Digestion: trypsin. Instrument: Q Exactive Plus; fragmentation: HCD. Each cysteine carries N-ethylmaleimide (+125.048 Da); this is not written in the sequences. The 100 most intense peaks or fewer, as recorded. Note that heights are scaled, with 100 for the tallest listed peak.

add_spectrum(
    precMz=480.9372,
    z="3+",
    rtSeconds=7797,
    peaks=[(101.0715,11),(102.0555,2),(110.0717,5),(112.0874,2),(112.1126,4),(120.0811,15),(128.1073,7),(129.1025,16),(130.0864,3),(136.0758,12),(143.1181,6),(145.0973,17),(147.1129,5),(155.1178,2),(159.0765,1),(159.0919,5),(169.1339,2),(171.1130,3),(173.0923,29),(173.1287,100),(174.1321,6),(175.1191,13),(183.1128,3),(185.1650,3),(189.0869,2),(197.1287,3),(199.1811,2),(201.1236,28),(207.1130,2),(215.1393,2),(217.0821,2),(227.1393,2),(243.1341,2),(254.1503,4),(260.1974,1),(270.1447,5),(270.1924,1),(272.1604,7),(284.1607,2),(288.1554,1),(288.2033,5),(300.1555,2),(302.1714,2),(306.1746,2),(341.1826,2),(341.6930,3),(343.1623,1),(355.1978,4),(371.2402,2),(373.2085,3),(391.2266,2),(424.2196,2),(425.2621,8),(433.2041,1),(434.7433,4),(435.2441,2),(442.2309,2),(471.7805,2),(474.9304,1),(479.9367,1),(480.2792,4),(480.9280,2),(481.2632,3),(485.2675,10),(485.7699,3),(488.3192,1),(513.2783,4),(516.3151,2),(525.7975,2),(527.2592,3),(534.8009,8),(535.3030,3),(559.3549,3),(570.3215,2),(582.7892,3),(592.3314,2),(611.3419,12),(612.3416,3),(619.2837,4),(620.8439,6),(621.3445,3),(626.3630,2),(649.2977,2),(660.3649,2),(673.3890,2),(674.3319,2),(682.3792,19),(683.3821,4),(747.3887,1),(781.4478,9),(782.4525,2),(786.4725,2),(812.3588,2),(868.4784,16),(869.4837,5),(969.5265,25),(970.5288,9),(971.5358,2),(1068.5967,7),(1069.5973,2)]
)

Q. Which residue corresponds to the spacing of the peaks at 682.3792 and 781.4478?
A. The gap amounts to 99.0686; the matching residue is valine (V) at residue mass 99.0684.

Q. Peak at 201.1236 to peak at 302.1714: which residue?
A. For a gap of 101.0478, the match is threonine (T), with residue mass 101.0477.

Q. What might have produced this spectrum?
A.
* TVTAVTSVAWHLR (high, 99%)

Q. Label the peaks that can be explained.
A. 175.1191 [y1 +R]; 288.2033 [y2 +L]; 425.2621 [y3 +H]; 611.3419 [y4 +W]; 306.1746 [y4^2]; 682.3792 [y5 +A]; 341.6930 [y5^2]; 781.4478 [y6 +V]; 391.2266 [y6^2]; 868.4784 [y7 +S]; 434.7433 [y7^2]; 969.5265 [y8 +T]; 485.2675 [y8^2]; 1068.5967 [y9 +V]; 534.8009 [y9^2]; 570.3215 [y10^2 +A]; 620.8439 [y11^2 +T]; 201.1236 [b2 +TV]; 302.1714 [b3 +T]; 373.2085 [b4 +A]; 270.1924 [y2-18]; 525.7975 [y9-18^2]; 183.1128 [b2-18]; 284.1607 [b3-18]; 355.1978 [b4-18]; 173.1287 [a2]; 474.9304 [precursor-18^3]; 143.1181 [internal AV-28]; 145.0973 [internal TA-28]; 171.1130 [internal AV]; 173.0923 [internal TA]; 189.0869 [internal TS]; 254.1503 [internal VTA-18]; 270.1447 [internal VTS-18]; 272.1604 [internal VTA]; 288.1554 [internal VTS]; 110.0717 [immonium H]; 112.0874 [immonium R-17]; 159.0919 [immonium W]; 174.1321 [a2 13C]; 435.2441 [y7^2 13C]; 485.7699 [y8^2 13C]; 535.3030 [y9^2 13C]; 612.3416 [y4 13C]; 621.3445 [y11^2 13C]; 683.3821 [y5 13C]; 782.4525 [y6 13C]; 869.4837 [y7 13C]; 970.5288 [y8 13C]; 971.5358 [y8 13C2]; 1069.5973 [y9 13C]

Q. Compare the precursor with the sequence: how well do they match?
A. The expected m/z is 480.9368, making the error +0.9 ppm.